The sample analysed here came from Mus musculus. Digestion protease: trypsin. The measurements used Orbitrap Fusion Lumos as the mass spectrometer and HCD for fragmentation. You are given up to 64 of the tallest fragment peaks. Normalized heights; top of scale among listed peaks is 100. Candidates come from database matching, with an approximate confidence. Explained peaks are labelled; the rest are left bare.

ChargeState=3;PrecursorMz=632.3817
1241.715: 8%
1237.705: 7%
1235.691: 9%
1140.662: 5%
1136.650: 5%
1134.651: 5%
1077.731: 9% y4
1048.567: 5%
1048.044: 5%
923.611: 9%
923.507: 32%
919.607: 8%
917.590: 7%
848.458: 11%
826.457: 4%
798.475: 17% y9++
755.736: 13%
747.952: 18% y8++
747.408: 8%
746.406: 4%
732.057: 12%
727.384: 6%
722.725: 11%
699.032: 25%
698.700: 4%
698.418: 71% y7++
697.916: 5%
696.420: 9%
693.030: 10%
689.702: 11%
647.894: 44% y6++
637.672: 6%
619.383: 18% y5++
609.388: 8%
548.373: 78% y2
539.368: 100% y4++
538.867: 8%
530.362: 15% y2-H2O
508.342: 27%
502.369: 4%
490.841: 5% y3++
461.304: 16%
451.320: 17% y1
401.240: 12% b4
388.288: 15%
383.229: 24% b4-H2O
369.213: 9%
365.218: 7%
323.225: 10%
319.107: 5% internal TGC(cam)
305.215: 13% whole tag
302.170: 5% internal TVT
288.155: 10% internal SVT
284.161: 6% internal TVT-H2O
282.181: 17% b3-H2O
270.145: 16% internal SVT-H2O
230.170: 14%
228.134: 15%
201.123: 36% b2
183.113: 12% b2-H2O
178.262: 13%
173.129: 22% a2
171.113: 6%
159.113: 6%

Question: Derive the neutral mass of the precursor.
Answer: Taking the proton mass 1.00728 off the m/z and then multiplying by 3 gives 1894.123 Da.

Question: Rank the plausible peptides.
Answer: LSVTVTGC(cam)PK(tmtpro)PK(tmtpro)
P(correct): 99%

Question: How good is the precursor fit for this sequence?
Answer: By calculation the m/z is 632.3808, which means an error of +1.4 ppm.